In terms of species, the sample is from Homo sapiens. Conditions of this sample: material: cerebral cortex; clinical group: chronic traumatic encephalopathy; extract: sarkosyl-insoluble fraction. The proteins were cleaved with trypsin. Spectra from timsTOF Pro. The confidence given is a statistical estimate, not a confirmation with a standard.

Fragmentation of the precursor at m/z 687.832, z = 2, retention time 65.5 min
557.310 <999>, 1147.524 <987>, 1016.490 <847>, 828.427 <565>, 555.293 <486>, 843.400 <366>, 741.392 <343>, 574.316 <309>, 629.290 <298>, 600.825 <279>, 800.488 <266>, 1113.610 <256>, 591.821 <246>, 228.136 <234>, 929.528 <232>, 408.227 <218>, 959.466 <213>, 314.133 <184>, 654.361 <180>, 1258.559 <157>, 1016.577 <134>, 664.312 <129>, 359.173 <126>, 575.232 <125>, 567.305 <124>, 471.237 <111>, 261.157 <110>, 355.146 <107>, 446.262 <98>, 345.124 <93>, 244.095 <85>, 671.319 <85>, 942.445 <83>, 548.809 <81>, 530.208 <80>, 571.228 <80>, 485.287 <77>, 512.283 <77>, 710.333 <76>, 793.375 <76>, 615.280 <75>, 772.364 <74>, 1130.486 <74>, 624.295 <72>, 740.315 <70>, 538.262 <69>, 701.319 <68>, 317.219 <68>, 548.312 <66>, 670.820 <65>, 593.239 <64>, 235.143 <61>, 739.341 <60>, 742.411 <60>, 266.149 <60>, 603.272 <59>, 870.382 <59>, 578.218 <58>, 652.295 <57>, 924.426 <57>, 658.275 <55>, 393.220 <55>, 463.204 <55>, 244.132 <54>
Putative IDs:
- WSVC[Propionamide]SSVFFNK - 99%
Modified residues: propionamide on C4
Molecular formula: C64H91N15O17S
Intensity explained: 18%
Protein match: Spermatogenesis-associated protein 31G1 (SPATA31G1, Q5VYM1)
Residues: 222-232
Protein's organism: Homo sapiens
Order not shown by the fragments: W1-C4, N10-K11
Ions assigned: 828.427 [y7], 555.293 [y4], 741.392 [y6], 408.227 [y3], 654.361 [y5], 261.157 [y2], 538.262 [y4-NH3], 244.132 [y2-NH3]